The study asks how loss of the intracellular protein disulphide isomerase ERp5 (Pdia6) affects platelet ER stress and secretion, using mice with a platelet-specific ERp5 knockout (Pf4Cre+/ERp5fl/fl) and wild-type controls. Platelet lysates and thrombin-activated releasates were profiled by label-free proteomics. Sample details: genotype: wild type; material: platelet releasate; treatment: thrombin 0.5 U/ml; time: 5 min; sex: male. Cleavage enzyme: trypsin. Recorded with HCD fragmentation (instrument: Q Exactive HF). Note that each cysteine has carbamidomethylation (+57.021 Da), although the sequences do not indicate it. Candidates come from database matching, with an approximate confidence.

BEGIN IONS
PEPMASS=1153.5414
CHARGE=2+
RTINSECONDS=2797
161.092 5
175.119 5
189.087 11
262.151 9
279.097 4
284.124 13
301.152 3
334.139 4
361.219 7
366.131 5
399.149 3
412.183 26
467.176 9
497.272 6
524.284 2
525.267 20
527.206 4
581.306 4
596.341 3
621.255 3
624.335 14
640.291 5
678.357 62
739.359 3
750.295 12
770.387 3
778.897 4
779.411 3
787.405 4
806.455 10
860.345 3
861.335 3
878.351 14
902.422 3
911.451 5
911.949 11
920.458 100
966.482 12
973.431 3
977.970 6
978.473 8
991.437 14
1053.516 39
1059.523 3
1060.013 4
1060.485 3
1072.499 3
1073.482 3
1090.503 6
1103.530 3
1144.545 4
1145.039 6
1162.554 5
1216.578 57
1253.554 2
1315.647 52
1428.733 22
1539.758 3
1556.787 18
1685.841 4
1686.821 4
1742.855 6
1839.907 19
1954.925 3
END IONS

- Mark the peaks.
  175.119 [y1], 262.151 [y2], 361.219 [y3], 524.284 [y4], 581.306 [y5], 678.357 [y6], 806.455 [y7], 966.482 [y8], 1053.516 [y9], 1216.578 [y10], 1315.647 [y11], 1428.733 [y12], 1556.787 [y13], 778.897 [y13^2], 1685.841 [y14], 1742.855 [y15], 1839.907 [y16], 920.458 [y16^2], 1954.925 [y17], 977.970 [y17^2], 189.087 [b2], 467.176 [b4], 621.255 [b6], 750.295 [b7], 878.351 [b8], 991.437 [b9], 1090.503 [b10], 973.431 [b17^2], 1539.758 [y13-17], 770.387 [y13-17^2], 911.451 [y16-18^2], 911.949 [y16-17^2], 334.139 [b3-18], 860.345 [b8-18], 1072.499 [b10-18], 1073.482 [b10-17], 161.092 [a2], 1144.545 [precursor-18^2], 1145.039 [precursor-17^2], 279.097 [YD internal], 284.124 [PGE internal], 366.131 [SYD internal], 399.149 [DPGE internal], 412.183 [PGEQ internal], 525.267 [PGEQI internal], 624.335 [PGEQIV internal], 978.473 [y17^2 13C]

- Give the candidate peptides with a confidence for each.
  TSYDPGEQIVYSCKPGYVSR
P(correct): 99%

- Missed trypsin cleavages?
  No.

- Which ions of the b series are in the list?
  b2, b4, b6, b7, b8, b9, b10 and b17.

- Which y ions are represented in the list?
  y1, y2, y3, y4, y5, y6, y7, y8, y9, y10, y11, y12, y13, y14, y15, y16 and y17.